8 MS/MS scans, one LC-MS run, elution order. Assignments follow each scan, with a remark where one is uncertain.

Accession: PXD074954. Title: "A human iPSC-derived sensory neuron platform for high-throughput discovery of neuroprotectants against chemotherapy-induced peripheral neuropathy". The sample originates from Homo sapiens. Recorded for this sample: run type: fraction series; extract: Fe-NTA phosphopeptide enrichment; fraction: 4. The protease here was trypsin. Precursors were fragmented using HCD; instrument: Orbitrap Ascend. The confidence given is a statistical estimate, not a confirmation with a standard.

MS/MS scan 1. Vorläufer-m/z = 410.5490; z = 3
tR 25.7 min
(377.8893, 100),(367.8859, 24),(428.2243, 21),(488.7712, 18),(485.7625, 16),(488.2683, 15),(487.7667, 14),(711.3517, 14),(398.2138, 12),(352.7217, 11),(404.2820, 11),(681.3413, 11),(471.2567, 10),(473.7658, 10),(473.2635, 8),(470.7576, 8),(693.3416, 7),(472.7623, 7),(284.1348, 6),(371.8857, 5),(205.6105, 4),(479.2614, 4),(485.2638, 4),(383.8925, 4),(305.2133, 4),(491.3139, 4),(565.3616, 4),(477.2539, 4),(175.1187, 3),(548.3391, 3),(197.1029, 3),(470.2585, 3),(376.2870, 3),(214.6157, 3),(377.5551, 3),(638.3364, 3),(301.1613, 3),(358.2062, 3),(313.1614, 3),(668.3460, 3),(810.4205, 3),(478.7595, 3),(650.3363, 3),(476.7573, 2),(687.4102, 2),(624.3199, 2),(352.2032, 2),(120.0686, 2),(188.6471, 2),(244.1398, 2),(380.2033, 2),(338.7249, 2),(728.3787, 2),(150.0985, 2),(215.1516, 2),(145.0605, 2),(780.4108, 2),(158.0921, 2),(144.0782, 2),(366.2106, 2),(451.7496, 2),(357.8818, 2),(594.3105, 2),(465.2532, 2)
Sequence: [TMTpro]-VSGRPSS[Phospho]R
P(correct): 0.75
Other contenders: [TMTpro]-VSGRPS[Phospho]SR, 0.25
Localization is not certain.
Protein: Nuclear receptor corepressor 2 (NCOR2, Q9Y618); Location: 2402-2409; Taxon: Homo sapiens
Ion assignments (first sequence): 158.09 [y1-NH3], 175.12 [y1], 214.62 [y4-H3PO4++], 244.14 [y2-H3PO4], 301.16 [internal SGR], 305.21 [whole tag], 352.72 [b4++], 376.29 [a1], 377.89 [precursor-H3PO4+++], 398.21 [internal SGRP], 404.28 [b1], 428.22 [y4-H3PO4], 491.31 [b2], 548.34 [b3], 687.41 [b4-NH3], 728.38 [y7-H3PO4]

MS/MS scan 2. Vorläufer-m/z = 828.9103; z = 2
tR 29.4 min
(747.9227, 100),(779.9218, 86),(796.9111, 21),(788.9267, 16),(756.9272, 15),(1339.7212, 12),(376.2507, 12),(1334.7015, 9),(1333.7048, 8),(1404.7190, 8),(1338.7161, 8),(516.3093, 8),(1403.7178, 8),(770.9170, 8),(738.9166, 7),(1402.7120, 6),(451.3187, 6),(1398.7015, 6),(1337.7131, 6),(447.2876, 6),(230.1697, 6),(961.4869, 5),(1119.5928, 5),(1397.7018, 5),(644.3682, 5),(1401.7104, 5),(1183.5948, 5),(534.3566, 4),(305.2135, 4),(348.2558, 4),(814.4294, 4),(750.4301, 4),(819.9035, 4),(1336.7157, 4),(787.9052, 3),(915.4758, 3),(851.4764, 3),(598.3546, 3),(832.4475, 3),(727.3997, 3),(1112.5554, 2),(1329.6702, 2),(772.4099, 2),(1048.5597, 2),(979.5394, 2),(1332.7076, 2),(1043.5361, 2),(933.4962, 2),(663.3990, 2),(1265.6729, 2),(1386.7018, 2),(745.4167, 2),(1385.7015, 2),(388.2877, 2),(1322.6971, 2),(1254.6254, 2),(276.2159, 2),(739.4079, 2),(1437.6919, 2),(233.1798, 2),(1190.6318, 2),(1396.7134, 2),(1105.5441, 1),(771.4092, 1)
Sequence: [TMTpro]-AAS[Phospho]QTSEM[Oxidation]K[TMTpro]
P(correct): 0.99
Other contenders: none close
Elemental formula: C53[13C]14H116N13[15N]4O26PS; Matched intensity: 42%
Ion assignments: 305.21 [whole tag], 348.26 [a1], 376.25 [b1], 447.29 [b2], 451.32 [y1], 516.31 [b3-H3PO4], 534.36 [y2-CH4SO], 598.35 [y2], 644.37 [b4-H3PO4], 663.40 [y3-CH4SO], 727.40 [y3], 745.42 [b5-H3PO4], 750.43 [y4-CH4SO], 779.92 [precursor-H3PO4++], 796.91 [precursor-CH4SO++], 814.43 [y4], 819.90 [precursor-H2O++], 832.45 [b6-H3PO4], 851.48 [y5-CH4SO], 915.48 [y5], 961.49 [b7-H3PO4], 979.54 [y6-CH4SO], 1043.54 [y6], 1112.56 [y7-H3PO4], 1183.59 [y8-H3PO4]

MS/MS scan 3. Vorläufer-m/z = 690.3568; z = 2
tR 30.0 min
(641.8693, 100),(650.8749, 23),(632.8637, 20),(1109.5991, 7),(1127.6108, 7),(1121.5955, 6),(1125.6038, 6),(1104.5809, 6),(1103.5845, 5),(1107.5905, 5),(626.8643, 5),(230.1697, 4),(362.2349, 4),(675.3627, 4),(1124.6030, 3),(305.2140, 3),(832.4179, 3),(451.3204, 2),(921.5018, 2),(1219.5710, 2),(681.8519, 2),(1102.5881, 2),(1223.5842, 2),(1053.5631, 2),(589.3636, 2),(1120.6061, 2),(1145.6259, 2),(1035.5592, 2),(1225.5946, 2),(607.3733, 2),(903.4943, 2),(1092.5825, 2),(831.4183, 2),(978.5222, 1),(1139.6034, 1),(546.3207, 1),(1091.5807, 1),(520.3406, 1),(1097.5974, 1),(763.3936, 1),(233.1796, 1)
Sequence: [TMTpro]-GPSESS[Phospho]K[TMTpro]
P(correct): 0.45
Other contenders: [TMTpro]-GPSES[Phospho]SK[TMTpro], 0.45
Localization is not certain.
Protein: D-aminoacyl-tRNA deacylase 1 (DTD1, Q8TEA8); Location: 177-183; Taxon: Homo sapiens
Ion assignments (first sequence): 305.21 [whole tag], 362.23 [b1], 451.32 [y1], 520.34 [y2-H3PO4], 546.32 [b3], 607.37 [y3-H3PO4], 675.36 [b4], 681.85 [precursor-NH3++], 831.42 [b6-H3PO4]

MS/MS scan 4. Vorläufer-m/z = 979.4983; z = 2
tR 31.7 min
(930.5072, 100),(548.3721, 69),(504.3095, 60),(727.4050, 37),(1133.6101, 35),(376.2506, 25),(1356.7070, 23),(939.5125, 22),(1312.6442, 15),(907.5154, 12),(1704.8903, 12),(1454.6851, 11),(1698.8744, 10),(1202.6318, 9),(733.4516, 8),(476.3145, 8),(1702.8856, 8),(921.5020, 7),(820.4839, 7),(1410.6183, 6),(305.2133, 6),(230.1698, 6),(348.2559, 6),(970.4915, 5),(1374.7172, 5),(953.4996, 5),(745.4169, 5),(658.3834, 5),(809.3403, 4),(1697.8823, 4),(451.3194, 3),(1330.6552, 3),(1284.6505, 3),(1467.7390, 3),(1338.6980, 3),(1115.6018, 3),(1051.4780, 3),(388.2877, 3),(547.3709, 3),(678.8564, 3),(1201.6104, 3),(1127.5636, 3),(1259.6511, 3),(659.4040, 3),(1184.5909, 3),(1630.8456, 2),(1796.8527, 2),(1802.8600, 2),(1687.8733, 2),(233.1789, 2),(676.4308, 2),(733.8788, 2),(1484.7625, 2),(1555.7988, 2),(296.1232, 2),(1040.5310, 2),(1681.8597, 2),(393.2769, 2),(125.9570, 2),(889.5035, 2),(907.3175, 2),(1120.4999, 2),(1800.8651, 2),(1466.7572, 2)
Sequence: [TMTpro]-AQPGS[Phospho]PESSGQPK[TMTpro]
P(correct): 0.99
Other contenders: none close
Elemental formula: C68[13C]14H135N18[15N]4O30P; Matched intensity: 79%; Protein: Transcriptional-regulating factor 1 (TRERF1, Q96PN7); Location: 487-499; Taxon: Homo sapiens
Ion assignments: 305.21 [whole tag], 348.26 [a1], 376.25 [b1], 451.32 [y1], 476.31 [a2], 504.31 [b2], 548.37 [y2], 658.38 [b4], 659.40 [y3-NH3], 676.43 [y3], 678.86 [y11-H3PO4++], 727.41 [b5-H3PO4], 733.45 [y4], 820.48 [y5], 889.50 [y6-H2O], 907.52 [y6], 930.51 [precursor-H3PO4++], 953.50 [b7-H3PO4], 970.49 [precursor-H2O++], 1040.53 [b8-H3PO4], 1051.48 [b7], 1115.60 [y8-H2O], 1120.50 [b8-H2O], 1127.56 [b9-H3PO4], 1133.61 [y8], 1184.59 [b10-H3PO4], 1202.63 [y9-H3PO4], 1259.65 [y10-H3PO4], 1312.64 [b11-H3PO4], 1356.71 [y11-H3PO4], 1410.62 [b11], 1454.69 [y11], 1484.76 [y12-H3PO4]

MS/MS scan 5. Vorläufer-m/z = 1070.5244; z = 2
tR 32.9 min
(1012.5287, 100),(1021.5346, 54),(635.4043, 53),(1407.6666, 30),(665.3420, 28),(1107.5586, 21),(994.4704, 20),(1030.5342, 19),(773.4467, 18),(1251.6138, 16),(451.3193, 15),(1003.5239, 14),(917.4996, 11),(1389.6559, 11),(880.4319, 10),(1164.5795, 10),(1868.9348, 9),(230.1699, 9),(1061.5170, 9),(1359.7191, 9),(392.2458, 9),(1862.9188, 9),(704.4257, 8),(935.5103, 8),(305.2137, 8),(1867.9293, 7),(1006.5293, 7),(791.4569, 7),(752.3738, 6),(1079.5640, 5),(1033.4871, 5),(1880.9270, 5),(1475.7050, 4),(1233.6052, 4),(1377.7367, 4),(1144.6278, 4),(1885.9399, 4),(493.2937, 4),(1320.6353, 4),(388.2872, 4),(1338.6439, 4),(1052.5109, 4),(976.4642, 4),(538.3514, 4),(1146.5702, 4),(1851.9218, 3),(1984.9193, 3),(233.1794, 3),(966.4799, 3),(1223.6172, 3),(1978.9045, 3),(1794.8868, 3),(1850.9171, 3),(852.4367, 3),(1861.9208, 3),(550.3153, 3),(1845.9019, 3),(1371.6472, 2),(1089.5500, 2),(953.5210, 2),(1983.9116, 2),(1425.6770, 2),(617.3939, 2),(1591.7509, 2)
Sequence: [TMTpro]-STGDSQNLGSSS[Phospho]PSK[TMTpro]
P(correct): 0.99
Other contenders: none close
Elemental formula: C72[13C]14H145N20[15N]4O36P; Matched intensity: 58%; Protein: Growth arrest-specific protein 7 (GAS7, O60861); Location: 152-166; Taxon: Homo sapiens
Ion assignments: 305.21 [whole tag], 392.25 [b1], 451.32 [y1], 493.29 [b2], 538.35 [y2], 550.32 [b3], 617.39 [y3-H2O], 635.40 [y3], 665.34 [b4], 704.43 [y4-H3PO4], 752.37 [b5], 791.46 [y5-H3PO4], 852.44 [a6], 880.43 [b6], 935.51 [y7-H3PO4], 966.48 [a7], 976.46 [y6], 994.47 [b7], 1021.53 [precursor-H3PO4++], 1033.49 [y7], 1061.52 [precursor-H2O++], 1079.56 [a8], 1089.55 [b8-H2O], 1107.56 [b8], 1146.57 [y8], 1164.58 [b9], 1223.62 [a10], 1233.61 [b10-H2O], 1251.61 [b10], 1320.64 [b11-H2O], 1338.64 [b11], 1371.65 [y10-NH3], 1377.74 [y11-H3PO4], 1407.67 [b12-H3PO4], 1475.71 [y11], 1591.75 [b14-H3PO4]

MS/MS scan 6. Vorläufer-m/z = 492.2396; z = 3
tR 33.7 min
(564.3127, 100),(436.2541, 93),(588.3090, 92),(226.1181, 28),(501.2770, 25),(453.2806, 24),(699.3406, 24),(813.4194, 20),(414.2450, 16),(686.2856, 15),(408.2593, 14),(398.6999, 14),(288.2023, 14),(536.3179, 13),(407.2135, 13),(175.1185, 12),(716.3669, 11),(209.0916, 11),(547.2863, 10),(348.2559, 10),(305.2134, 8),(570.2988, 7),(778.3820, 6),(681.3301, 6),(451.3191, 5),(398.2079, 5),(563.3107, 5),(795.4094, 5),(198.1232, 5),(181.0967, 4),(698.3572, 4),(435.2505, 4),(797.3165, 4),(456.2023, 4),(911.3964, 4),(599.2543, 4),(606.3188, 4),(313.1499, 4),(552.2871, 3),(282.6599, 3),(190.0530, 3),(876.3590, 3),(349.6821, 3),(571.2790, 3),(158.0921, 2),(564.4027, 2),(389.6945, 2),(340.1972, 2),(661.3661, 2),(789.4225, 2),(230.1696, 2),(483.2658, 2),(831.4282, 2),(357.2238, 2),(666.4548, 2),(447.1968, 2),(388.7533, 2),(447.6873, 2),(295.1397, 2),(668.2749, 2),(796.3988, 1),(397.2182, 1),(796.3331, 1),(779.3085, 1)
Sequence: [TMTpro]-MQPQSSGS[Phospho]LR
P(correct): 0.98
Other contenders: none close
Elemental formula: C51[13C]7H101N16[15N]2O22PS; Matched intensity: 75%; Protein: Bridge-like lipid transfer protein family member 1 (BLTP1, Q2LD37); Location: 1798-1807; Taxon: Homo sapiens
Ion assignments: 158.09 [y1-NH3], 175.12 [y1], 198.12 [internal QP-CO], 226.12 [internal QP], 288.20 [y2], 295.14 [internal PQS-H2O], 305.21 [whole tag], 313.15 [internal PQS], 357.22 [y3-H3PO4], 407.21 [y8-H3PO4++], 408.26 [a1], 414.25 [y4-H3PO4], 436.25 [b1], 447.20 [y8-H2O++], 447.69 [y8-NH3++], 456.20 [y8++], 501.28 [y5-H3PO4], 536.32 [a2], 547.29 [b2-NH3], 564.31 [b2], 588.31 [y6-H3PO4], 599.25 [y5], 661.37 [b3], 668.27 [y6-H2O], 686.29 [y6], 716.37 [y7-H3PO4], 789.42 [b4], 796.33 [y7-H2O], 797.32 [y7-NH3], 813.42 [y8-H3PO4], 911.40 [y8]

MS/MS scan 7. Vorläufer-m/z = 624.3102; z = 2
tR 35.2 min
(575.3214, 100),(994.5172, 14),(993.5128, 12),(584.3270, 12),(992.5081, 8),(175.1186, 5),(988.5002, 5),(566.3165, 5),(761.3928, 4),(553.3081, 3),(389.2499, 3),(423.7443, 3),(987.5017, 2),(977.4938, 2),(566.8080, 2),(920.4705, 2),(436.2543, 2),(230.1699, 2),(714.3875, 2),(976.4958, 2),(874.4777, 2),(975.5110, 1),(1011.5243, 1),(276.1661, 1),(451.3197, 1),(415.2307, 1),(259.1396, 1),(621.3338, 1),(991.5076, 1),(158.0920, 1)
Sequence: [TMTpro]-MANGT[Phospho]LTR
P(correct): 0.95
Other contenders: none close
Elemental formula: C42[13C]7H88N13[15N]2O18PS; Matched intensity: 60%; Protein: Catenin delta-1 (CTNND1, O60716); Location: 55-62; Taxon: Homo sapiens
Ion assignments: 158.09 [y1-NH3], 175.12 [y1], 259.14 [y2-NH3], 276.17 [y2], 389.25 [y3], 436.25 [b1], 575.32 [precursor-H3PO4++], 621.33 [b3], 714.39 [y7-H3PO4], 761.39 [b5-H3PO4], 874.48 [b6-H3PO4]

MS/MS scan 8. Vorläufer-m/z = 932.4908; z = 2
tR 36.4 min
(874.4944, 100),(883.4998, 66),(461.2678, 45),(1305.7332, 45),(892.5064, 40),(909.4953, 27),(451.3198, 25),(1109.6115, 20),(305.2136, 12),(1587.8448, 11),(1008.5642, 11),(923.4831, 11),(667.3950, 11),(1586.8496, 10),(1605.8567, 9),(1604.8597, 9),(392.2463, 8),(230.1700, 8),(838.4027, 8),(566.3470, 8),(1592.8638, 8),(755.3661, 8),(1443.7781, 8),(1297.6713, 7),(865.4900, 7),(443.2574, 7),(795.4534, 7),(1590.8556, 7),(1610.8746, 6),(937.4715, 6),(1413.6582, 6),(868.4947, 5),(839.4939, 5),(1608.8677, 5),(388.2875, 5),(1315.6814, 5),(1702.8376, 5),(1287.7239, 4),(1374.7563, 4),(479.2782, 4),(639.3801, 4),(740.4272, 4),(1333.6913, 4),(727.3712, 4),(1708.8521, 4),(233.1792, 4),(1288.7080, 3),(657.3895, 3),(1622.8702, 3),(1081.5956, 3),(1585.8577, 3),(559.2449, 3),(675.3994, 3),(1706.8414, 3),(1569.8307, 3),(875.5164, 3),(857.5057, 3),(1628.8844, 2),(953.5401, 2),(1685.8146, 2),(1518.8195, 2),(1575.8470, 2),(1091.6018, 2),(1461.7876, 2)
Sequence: [TMTpro]-SS[Phospho]PVTVNQTDK[TMTpro]
P(correct): 0.99
Other contenders: none close
Elemental formula: C64[13C]14H133N16[15N]4O29P; Matched intensity: 53%; Protein: Neuron navigator 3 (NAV3, Q8IVL0); Location: 1189-1199; Taxon: Homo sapiens
Ion assignments: 305.21 [whole tag], 392.25 [b1], 451.32 [y1], 461.27 [b2-H3PO4], 559.24 [b2], 566.35 [y2], 657.39 [b4-H3PO4], 667.40 [y3], 727.37 [a4], 755.37 [b4], 795.45 [y4], 838.40 [b5-H2O], 857.51 [b6-H3PO4], 883.50 [precursor-H3PO4++], 909.50 [y5], 923.48 [precursor-H2O++], 937.47 [b6-H2O], 1008.56 [y6], 1091.60 [y7-H2O], 1109.61 [y7], 1287.72 [y9-H2O], 1288.71 [y9-NH3], 1305.73 [y9], 1315.68 [b10-H3PO4], 1374.76 [y10-H3PO4], 1413.66 [b10]